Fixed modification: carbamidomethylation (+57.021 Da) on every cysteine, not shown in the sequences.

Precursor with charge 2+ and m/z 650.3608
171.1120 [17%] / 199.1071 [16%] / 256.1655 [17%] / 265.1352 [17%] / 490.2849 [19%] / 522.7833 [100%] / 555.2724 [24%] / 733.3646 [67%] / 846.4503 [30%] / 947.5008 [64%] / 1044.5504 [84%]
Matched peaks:
internal PT-28 171.1120
internal PT 199.1071
b3 256.1655
y4 490.2849
y9^2 522.7833
internal PTIQD 555.2724
y6 733.3646
y7 846.4503
y8 947.5008
y9 1044.5504
Candidate sequences:
* AALPTIQDLTEK (0.90)
Error: -0.9 ppm | Share of listed intensity explained: 96% | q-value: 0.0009

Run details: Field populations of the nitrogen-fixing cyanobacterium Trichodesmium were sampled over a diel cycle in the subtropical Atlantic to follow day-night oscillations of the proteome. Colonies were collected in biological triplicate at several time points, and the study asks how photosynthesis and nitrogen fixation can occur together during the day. Sample conditions: organism: Trichodesmium; material: colonies of mixed morphology; setting: open ocean surface, subtropical Atlantic; extract: SDS protein extract, tryptic digest. Digested with trypsin. Data acquired on Q Exactive HF.